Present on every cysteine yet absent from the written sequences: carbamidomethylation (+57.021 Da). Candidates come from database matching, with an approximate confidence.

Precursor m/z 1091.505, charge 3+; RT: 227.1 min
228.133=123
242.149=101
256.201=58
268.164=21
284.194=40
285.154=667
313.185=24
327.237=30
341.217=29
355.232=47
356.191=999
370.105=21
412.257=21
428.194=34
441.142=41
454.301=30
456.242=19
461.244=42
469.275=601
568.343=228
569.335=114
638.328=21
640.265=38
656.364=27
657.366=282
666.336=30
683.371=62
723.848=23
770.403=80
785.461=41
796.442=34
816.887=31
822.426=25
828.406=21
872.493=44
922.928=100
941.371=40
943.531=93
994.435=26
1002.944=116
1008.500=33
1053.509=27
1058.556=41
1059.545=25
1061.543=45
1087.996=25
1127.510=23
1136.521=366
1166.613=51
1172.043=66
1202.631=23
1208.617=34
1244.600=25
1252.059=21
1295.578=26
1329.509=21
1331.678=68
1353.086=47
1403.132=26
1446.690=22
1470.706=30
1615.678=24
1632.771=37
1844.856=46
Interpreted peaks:
461.244,y_4
657.366,y_6
785.461,y_7
872.493,y_8
943.531,y_9
1058.556,y_10
666.336,y_12^2+
1446.690,y_13
723.848,y_13^2+
1632.771,y_14
816.887,y_14^2+
1844.856,y_16
922.928,y_16^2+
1002.944,y_17^2+
1087.996,y_19^2+
1136.521,y_20^2+
1172.043,y_21^2+
1252.059,y_22^2+
1295.578,y_23^2+
1353.086,y_24^2+
228.133,b_2
285.154,b_3
356.191,b_4
469.275,b_5
568.343,b_6
683.371,b_7
770.403,b_8
994.435,y_17-17^2+
1127.510,y_20-18^2+
242.149,LGA internal
268.164,PGL internal
284.194,ALV internal
313.185,SKP internal
341.217,GALV internal
355.232,LGAL internal
412.257,SKPV internal
428.194,PGLC internal
Likeliest peptide: [+43.0058]-ALGALVDSCAPGLCPDWDSWDASKPVTNAR
Confidence in the match: 0.99
Molecular formula: C140H214N40O47S2
Theoretical neutral mass: 3271.5026 Da
Protein's organism: Homo sapiens

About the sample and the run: The analysed material came from Homo sapiens. Conditions of this sample: material: glioblastoma cell line cells. Fragmentation mode: HCD.